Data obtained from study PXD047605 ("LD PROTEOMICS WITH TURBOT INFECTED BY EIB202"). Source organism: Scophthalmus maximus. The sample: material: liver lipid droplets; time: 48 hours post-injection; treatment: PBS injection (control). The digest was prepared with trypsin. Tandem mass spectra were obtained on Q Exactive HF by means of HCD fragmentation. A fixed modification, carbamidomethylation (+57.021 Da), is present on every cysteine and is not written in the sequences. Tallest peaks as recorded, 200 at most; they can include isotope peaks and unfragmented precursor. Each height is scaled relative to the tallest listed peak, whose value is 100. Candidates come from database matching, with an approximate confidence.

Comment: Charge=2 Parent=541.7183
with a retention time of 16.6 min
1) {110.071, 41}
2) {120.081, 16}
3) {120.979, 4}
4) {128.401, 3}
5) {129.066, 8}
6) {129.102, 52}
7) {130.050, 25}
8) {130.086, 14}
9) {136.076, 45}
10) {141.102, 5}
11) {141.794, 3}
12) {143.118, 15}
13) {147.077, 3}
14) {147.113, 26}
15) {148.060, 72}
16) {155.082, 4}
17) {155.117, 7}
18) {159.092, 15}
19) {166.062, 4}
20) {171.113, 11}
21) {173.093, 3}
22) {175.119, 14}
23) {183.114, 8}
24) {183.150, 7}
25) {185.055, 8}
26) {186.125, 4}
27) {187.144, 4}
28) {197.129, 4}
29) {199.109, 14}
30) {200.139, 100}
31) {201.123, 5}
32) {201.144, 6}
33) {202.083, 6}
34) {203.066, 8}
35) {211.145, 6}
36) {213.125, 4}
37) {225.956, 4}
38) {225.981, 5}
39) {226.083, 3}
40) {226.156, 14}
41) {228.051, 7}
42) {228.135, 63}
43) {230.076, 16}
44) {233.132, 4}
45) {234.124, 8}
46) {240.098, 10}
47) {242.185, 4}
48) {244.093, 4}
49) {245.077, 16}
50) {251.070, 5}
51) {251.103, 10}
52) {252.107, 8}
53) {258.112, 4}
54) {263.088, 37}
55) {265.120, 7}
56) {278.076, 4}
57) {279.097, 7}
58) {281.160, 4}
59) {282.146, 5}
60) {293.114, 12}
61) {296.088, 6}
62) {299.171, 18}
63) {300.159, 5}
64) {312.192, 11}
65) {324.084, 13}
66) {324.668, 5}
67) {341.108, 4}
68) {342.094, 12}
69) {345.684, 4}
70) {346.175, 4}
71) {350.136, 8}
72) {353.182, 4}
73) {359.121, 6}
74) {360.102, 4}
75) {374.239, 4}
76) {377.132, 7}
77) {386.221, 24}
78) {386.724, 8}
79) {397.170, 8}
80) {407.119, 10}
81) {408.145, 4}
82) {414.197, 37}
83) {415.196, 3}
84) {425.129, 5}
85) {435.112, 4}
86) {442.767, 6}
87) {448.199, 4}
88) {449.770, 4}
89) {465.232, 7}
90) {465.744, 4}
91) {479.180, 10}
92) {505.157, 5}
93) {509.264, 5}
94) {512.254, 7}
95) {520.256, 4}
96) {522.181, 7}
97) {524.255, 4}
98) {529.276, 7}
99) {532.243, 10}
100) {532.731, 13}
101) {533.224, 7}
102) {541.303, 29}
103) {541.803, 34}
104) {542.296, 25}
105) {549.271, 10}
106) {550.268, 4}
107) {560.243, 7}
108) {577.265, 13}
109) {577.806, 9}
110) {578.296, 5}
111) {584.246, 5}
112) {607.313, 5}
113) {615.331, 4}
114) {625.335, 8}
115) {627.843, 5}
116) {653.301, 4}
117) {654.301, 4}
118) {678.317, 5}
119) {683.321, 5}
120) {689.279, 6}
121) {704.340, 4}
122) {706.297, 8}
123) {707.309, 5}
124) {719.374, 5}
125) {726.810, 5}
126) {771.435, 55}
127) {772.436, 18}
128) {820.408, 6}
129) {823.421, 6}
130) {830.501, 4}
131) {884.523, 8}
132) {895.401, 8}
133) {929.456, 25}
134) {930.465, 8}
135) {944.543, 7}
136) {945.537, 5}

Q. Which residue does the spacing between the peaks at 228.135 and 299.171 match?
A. Gap 71.036: alanine (A), residue mass 71.037.

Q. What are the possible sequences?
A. NLADYENDE [firm, 99%]

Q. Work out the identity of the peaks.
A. y1-H2O+ 130.050; immonium Y 136.076; y1+ 148.060; a2+ 200.139; a2+ iso1 201.144; b2+ 228.135; y2-H2O+ 245.077; y2+ 263.088; b3-H2O+ 281.160; b3-NH3+ 282.146; b3+ 299.171; int ADY 350.136; y3-H2O+ 359.121; y3-NH3+ 360.102; y3+ 377.132; b4-NH3+ 397.170; b4+ 414.197; b4+ iso1 415.196; int ADYE 479.180; int DYEN 522.181; a5+ 549.271; b5-NH3+ 560.243; b5+ 577.265; b6-NH3+ 689.279; b6+ 706.297

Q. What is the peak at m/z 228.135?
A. m/z 228.135 is b2+: the first 2 residues (NL), charge 1+.